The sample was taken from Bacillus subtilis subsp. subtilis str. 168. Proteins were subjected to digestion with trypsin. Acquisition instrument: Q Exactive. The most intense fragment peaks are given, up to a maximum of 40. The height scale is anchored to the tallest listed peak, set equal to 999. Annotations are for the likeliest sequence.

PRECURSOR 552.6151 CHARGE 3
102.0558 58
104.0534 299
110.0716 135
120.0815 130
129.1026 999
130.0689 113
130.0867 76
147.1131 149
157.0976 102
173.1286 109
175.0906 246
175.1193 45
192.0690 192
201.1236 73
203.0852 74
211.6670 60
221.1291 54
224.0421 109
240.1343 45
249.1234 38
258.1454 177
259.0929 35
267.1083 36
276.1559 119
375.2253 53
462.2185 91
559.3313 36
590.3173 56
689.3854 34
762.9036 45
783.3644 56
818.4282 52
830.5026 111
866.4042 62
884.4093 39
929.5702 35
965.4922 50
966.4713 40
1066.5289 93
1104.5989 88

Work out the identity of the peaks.
  102.0558 immonium E
  104.0534 immonium M
  110.0716 immonium H
  129.1026 y1-H2O
  130.0689 y2-NH3++
  130.0867 y1-NH3
  147.1131 y1
  175.0906 a2
  203.0852 b2
  258.1454 y2-H2O
  276.1559 y2
  375.2253 y3
  762.9036 y14++
  830.5026 y8
  929.5702 y9

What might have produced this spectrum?
MAEEEHVATVALVEK
ID confidence: confident, 99%

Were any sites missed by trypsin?
No.

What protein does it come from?
DNA gyrase subunit A (gyrA, P05653), residues 794 to 808.